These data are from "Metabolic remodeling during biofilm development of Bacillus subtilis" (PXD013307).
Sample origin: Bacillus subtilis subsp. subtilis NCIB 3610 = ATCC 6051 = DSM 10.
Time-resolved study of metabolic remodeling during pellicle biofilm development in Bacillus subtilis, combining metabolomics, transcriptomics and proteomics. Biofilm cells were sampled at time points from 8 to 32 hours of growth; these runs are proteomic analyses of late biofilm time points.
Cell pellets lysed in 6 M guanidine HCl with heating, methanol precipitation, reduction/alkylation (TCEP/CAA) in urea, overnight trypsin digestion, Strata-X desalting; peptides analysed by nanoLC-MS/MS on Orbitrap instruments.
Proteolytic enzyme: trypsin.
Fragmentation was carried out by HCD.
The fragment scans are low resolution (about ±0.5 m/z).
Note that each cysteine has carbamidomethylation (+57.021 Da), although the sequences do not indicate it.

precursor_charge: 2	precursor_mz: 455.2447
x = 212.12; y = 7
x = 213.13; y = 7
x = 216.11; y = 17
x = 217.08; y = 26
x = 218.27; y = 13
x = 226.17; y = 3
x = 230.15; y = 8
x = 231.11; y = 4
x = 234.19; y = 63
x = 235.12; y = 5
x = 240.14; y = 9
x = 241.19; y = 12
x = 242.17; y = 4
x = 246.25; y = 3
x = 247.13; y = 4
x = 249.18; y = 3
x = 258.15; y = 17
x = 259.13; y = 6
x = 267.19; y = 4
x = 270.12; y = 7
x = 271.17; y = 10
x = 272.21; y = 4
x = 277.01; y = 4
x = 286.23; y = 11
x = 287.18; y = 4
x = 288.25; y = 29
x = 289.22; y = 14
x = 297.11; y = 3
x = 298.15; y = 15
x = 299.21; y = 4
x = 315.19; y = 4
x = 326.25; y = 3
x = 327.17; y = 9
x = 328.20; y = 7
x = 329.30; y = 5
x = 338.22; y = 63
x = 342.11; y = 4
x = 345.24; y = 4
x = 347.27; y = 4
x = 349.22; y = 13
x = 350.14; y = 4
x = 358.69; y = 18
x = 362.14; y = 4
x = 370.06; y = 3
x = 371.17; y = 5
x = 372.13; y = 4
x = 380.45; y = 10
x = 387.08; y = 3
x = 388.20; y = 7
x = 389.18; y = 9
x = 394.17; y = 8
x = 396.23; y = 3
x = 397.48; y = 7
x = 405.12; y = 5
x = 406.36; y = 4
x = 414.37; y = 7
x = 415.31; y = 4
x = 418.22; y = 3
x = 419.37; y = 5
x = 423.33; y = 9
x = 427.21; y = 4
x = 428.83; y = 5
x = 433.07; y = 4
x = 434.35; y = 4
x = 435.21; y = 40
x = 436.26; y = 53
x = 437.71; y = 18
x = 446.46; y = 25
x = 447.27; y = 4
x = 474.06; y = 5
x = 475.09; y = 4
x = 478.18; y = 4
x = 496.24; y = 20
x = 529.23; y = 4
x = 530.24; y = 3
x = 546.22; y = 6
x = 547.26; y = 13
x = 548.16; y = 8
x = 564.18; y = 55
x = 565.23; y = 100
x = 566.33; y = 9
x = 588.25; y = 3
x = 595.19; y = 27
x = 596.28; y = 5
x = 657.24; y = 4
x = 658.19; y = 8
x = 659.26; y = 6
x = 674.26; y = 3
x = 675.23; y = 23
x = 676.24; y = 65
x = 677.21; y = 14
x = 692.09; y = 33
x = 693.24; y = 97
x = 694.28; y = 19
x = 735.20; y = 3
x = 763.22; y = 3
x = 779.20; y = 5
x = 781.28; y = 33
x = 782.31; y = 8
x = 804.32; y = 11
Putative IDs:
1) KWVFDSK	firm
Formula: C44H64N10O11
Precursor mass error: -0.8 ppm
Intensity explained: 23%
Backbone bonds with an ion: 5 of 6
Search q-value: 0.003
Protein: DNA polymerase I (polA, O34996)
Location: 372-378
Organism: Bacillus subtilis
Fragment annotation:
m/z 217.08: y2-NH3
m/z 234.19: y2
m/z 297.11: b2-H2O
m/z 298.15: b2-NH3 or y5(2+)
m/z 315.19: b2
m/z 349.22: y3
m/z 350.14: y3+i
m/z 396.23: b3-H2O
m/z 478.18: y4-H2O
m/z 496.24: y4
m/z 595.19: y5
m/z 596.28: y5+i
m/z 676.24: b5
m/z 677.21: b5+i
m/z 781.28: y6
m/z 782.31: y6+i